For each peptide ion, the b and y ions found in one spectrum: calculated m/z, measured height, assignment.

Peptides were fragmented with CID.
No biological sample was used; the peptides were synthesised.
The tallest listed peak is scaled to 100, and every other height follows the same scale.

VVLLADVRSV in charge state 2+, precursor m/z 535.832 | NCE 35
199.1441(27) [b2] / 205.1183(10) [y2] / 288.1610(1) [y5++] / 312.2282(35) [b3] / 323.6796(1) [y6++] / 361.2194(19) [y3] / 380.2216(2) [y7++] / 425.3122(35) [b4] /
433.7766(14) [b8++] / 436.7636(45) [y8++] / 460.2878(17) [y4] / 477.2926(18) [b9++] / 486.2979(2) [y9++] / 496.3493(32) [b5] / 575.3148(49) [y5] / 611.3763(10) [b6] /
646.3519(100) [y6] / 710.4447(13) [b7] / 759.4359(50) [y7] / 866.5458(31) [b8] / 872.5200(72) [y8] / 953.5778(6) [b9] / 971.5884(1) [y9]

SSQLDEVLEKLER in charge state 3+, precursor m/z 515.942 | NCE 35
175.0713(7) [b2] / 175.1190(7) [y1] / 209.1264(1) [y3++] / 273.1739(1) [y4++] / 303.1299(4) [b3] / 304.1616(2) [y2] / 337.6952(2) [y5++] / 394.2372(5) [y6++] /
416.2140(6) [b4] / 417.2456(3) [y3] / 443.7715(8) [y7++] / 508.2928(5) [y8++] / 531.2409(1) [b5] / 545.3406(1) [y4] / 565.8062(30) [y9++] / 622.3483(100) [y10++] /
660.2835(1) [b6] / 674.3832(1) [y5] / 686.3538(93) [b12++] / 686.3776(93) [y11++] / 729.8936(6) [y12++] / 759.3519(1) [b7] / 787.4672(1) [y6] / 872.4360(1) [b8] /
886.5356(1) [y7] / 1001.4786(1) [b9] / 1015.5782(1) [y8] / 1129.5735(1) [b10] / 1130.6052(1) [y9]

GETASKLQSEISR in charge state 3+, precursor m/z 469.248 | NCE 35
175.1190(1) [y1] / 187.0713(11) [b2] / 188.1212(1) [y3++] / 252.6425(1) [y4++] / 262.1510(2) [y2] / 288.1190(5) [b3] / 296.1585(2) [y5++] / 344.1872(1) [b7++] /
359.1561(3) [b4] / 360.1878(2) [y6++] / 375.2350(5) [y3] / 408.2165(8) [b8++] / 416.7298(1) [y7++] / 446.1881(1) [b5] / 451.7325(9) [b9++] / 480.7773(4) [y8++] /
504.2776(2) [y4] / 516.2538(3) [b10++] / 524.2933(26) [y9++] / 559.8118(21) [y10++] / 572.7958(2) [b11++] / 574.2831(1) [b6] / 591.3097(9) [y5] / 610.3357(100) [y11++] /
616.3119(1) [b12++] / 687.3672(1) [b7] / 719.3682(1) [y6] / 815.4258(1) [b8] / 832.4523(1) [y7] / 902.4578(1) [b9] / 1031.5004(1) [b10]

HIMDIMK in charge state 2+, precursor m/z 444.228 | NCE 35
147.1128(14) [y1] / 251.1503(45) [b2] / 278.1533(8) [y2] / 319.1560(1) [y5++] / 382.1907(2) [b3] / 391.2374(64) [y3] / 497.2177(65) [b4] / 506.2643(4) [y4] /
610.3018(28) [b5] / 637.3048(100) [y5] / 741.3422(37) [b6] / 750.3889(42) [y6]

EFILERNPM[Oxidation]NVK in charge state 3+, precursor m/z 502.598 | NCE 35
147.1128(2) [y1] / 246.1812(2) [y2] / 277.1183(2) [b2] / 302.6598(45) [y5++] / 359.6812(3) [y6++] / 360.2242(3) [y3] / 390.2024(2) [b3] / 437.7318(66) [y7++] /
502.2531(3) [y8++] / 507.2596(1) [y4] / 558.7952(100) [y9++] / 573.7842(1) [b9++] / 604.3123(18) [y5] / 615.3372(16) [y10++] / 632.3290(3) [b5] / 688.8714(2) [y11++] /
718.3552(5) [y6] / 788.4301(1) [b6] / 874.4564(1) [y7]

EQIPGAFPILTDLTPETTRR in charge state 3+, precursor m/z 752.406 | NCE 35
258.1085(43) [b2] / 267.1613(1) [y4++] / 331.2201(2) [y2] / 371.1925(80) [b3] / 380.2090(7) [y6++] / 432.2677(3) [y3] / 468.2453(5) [b4] / 487.2749(8) [y8++] /
533.3154(5) [y4] / 544.7884(7) [y9++] / 595.3122(7) [y10++] / 596.3038(19) [b6] / 651.8542(9) [y11++] / 662.3580(27) [y5] / 708.3963(22) [y12++] / 743.3723(62) [b7] /
756.9227(4) [y13++] / 759.4108(6) [y6] / 860.4584(3) [y7] / 865.9754(60) [y15++] / 894.4861(100) [y16++] / 953.5091(4) [b9] / 973.5425(14) [y8] / 1041.0493(9) [b19++] /
1063.5839(5) [y19++] / 1066.5931(1) [b10] / 1189.6172(1) [y10] / 1496.7996(1) [b14]

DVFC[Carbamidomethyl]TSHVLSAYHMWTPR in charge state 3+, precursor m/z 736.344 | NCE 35
215.1026(4) [b2] / 272.1717(10) [y2] / 280.1530(1) [y4++] / 362.1711(9) [b3] / 373.2194(15) [y3] / 414.2027(28) [y6++] / 424.1738(7) [b7++] / 522.2017(6) [b4] /
530.2501(4) [b9++] / 531.2529(8) [y8++] / 559.2987(51) [y4] / 573.7661(6) [b10++] / 574.7689(21) [y9++] / 609.2846(8) [b11++] / 623.2494(8) [b5] / 631.3110(13) [y10++] /
680.8452(16) [y11++] / 690.3392(61) [y5] / 710.2814(13) [b6] / 749.3746(21) [y12++] / 759.3457(33) [b13++] / 792.8906(39) [y13++] / 824.8660(20) [b14++] / 827.3981(33) [y6] /
843.4145(71) [y14++] / 847.3403(7) [b7] / 917.9056(8) [b15++] / 923.4298(100) [y15++] / 946.4088(16) [b8] / 968.4294(13) [b16++] / 990.4614(16) [y7] / 1016.9559(3) [b17++] /
1059.4928(10) [b9] / 1061.4985(10) [y8] / 1146.5248(4) [b10] / 1148.5305(12) [y9] / 1217.5619(8) [b11] / 1261.6146(11) [y10] / 1360.6831(2) [y11] / 1380.6252(19) [b12]

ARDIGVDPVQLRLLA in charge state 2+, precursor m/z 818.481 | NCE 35
228.1455(1) [b2] / 316.2231(1) [y3] / 343.1725(3) [b3] / 364.1903(1) [b7++] / 455.2976(2) [y8++] / 456.2565(26) [b4] / 462.2509(1) [b9++] / 472.3242(3) [y4] /
513.2780(2) [b5] / 526.2802(1) [b10++] / 562.3453(1) [y10++] / 585.4083(3) [y5] / 612.3464(6) [b6] / 647.3981(1) [y12++] / 660.8727(3) [b12++] / 704.9116(1) [y13++] /
713.4669(4) [y6] / 717.4148(9) [b13++] / 727.3734(91) [b7] / 773.9568(35) [b14++] / 782.9621(21) [y14++] / 812.5353(1) [y7] / 824.4261(1) [b8] / 909.5880(100) [y8] /
923.4945(3) [b9] / 1024.6150(3) [y9] / 1051.5531(2) [b10] / 1123.6833(1) [y10] / 1164.6372(2) [b11] / 1180.7048(3) [y11] / 1293.7889(4) [y12] / 1320.7383(1) [b12] /
1408.8158(2) [y13] / 1433.8223(1) [b13]

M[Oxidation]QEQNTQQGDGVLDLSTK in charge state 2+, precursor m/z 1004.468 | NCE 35
335.1925(30) [y3] / 405.1439(8) [b3] / 448.2766(40) [y4] / 474.2558(3) [y9++] / 533.2025(20) [b4] / 563.3035(58) [y5] / 647.2454(13) [b5] / 676.3876(84) [y6] /
681.3490(4) [y13++] / 738.3704(2) [y14++] / 748.2930(17) [b6] / 775.4560(12) [y7] / 802.3997(10) [y15++] / 832.4775(100) [y8] / 866.9210(12) [y16++] / 876.3516(23) [b7] /
930.9503(7) [y17++] / 947.5044(17) [y9] / 1004.4102(2) [b8] / 1004.5259(2) [y10] / 1061.4316(3) [b9] / 1132.5845(60) [y11] / 1176.4586(42) [b10] / 1233.4801(2) [b11] /
1260.6431(34) [y12] / 1332.5485(24) [b12] / 1361.6907(42) [y13] / 1445.6326(24) [b13] / 1475.7336(39) [y14] / 1560.6594(25) [b14] / 1603.7922(23) [y15] / 1673.7435(20) [b15] /
1732.8348(17) [y16] / 1760.7755(4) [b16] / 1861.8232(3) [b17]